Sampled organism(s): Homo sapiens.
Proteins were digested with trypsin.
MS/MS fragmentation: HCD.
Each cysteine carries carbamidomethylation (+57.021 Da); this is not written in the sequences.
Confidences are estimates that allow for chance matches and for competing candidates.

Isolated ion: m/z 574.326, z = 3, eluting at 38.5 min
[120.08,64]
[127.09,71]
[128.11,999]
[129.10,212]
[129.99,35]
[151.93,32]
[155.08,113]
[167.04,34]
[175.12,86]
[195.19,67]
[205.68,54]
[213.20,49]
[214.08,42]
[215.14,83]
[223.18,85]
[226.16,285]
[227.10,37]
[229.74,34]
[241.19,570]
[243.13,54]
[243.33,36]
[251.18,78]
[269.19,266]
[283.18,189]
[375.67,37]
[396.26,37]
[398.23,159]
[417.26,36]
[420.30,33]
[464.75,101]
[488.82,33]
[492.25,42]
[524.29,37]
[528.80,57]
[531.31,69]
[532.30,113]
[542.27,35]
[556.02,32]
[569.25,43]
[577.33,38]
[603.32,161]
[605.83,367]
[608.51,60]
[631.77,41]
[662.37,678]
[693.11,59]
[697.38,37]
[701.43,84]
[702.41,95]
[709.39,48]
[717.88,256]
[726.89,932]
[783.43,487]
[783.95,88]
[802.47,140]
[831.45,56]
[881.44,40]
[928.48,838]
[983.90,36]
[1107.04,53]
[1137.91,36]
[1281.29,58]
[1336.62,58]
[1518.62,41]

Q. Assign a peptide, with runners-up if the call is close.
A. (ac)-LLELGPKPEVAQQTR
ID confidence: 0.99

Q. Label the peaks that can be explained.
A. 127.09 is internal GP-CO; 128.11 is a1; 155.08 is internal GP; 175.12 is y1; 215.14 is internal LE-CO; 226.16 is internal PK; 227.10 is internal PE; 241.19 is a2; 243.13 is internal LE; 251.18 is b2-H2O; 269.19 is b2; 283.18 is internal GPK; 396.26 is internal LGPK; 398.23 is b3; 464.75 is y8^2; 528.80 is y9^2; 577.33 is y10^2; 603.32 is y5; 605.83 is y11^2; 662.37 is y12^2; 717.88 is y13-H2O^2; 726.89 is y13^2; 783.43 is y14^2; 831.45 is y7; 928.48 is y8